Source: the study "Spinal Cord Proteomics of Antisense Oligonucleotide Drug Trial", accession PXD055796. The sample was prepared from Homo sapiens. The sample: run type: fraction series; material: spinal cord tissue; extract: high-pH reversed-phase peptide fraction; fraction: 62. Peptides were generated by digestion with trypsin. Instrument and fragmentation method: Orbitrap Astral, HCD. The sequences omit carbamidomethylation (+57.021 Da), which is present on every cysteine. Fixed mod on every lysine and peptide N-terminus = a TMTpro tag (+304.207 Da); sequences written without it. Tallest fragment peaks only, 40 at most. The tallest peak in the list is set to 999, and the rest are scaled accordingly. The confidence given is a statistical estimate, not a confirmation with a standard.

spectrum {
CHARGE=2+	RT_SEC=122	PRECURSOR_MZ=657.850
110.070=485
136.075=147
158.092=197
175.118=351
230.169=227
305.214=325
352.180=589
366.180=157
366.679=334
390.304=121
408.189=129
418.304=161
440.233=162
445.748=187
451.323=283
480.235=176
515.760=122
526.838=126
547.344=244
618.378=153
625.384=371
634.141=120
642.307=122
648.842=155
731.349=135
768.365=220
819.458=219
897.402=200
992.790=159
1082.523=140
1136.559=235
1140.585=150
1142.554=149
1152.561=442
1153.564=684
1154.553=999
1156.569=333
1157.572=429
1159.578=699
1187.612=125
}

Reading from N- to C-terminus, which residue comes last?
It is arginine (R).

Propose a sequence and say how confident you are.
IEASNAYSR [99%]

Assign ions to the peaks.
m/z 175.118: y1
m/z 305.214: intact tag
m/z 547.344: b2
m/z 768.365: y7
m/z 819.458: b5
m/z 897.402: y8
m/z 158.092: y1-NH3
m/z 418.304: b1
m/z 648.842: precursor-H2O^2
m/z 618.378: b3
m/z 1140.585: b8
m/z 136.075: Imm-Y
m/z 408.189: y3-NH3
m/z 390.304: a1

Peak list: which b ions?
b1, b2, b3, b5 and b8.

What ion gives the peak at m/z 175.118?
The signal at m/z 175.118 is annotated y1: the last residue (R), charge 1+.